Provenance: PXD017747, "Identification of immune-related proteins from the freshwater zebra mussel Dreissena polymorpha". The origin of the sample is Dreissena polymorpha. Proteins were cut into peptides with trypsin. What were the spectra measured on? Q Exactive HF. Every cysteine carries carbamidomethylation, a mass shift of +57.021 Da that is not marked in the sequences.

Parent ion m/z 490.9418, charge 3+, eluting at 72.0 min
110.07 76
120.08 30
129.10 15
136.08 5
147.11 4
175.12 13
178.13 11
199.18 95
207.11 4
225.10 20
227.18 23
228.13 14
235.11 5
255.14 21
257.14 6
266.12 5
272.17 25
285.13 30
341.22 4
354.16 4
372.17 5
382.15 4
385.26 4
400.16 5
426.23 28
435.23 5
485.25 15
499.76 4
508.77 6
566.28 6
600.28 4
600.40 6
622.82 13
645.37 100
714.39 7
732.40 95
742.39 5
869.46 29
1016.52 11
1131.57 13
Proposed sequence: ILLDFHSPYLPR
Confidence: 0.99
Runners-up: none found
Formula: C71H107N17O17
Monoisotopic mass: 1469.8031 Da
Share of listed intensity explained: 88%
Cleavages seen: 9 of 11
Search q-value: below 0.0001
Order not fixed by the main ion series: P8-Y9
Peak annotations: 110.07 = Imm-H, 120.08 = Imm-F, 136.08 = Imm-Y, 175.12 = y(1), 199.18 = a(2), 225.10 = int(HS), 227.18 = b(2), 255.14 = y(2)-NH3, 257.14 = int(FH-CO), 272.17 = y(2), 285.13 = int(FH), 354.16 = int(FHS-H2O), 372.17 = int(FHS), 385.26 = y(3), 400.16 = int(DFH), 426.23 = y(7)-H2O²⁺, 435.23 = y(7)²⁺, 499.76 = y(8)-H2O²⁺, 508.77 = y(8)²⁺, 566.28 = y(9)²⁺, 622.82 = y(10)²⁺, 645.37 = y(5), 714.39 = y(6)-H2O, 732.40 = y(6), 869.46 = y(7), 1016.52 = y(8), 1131.57 = y(9)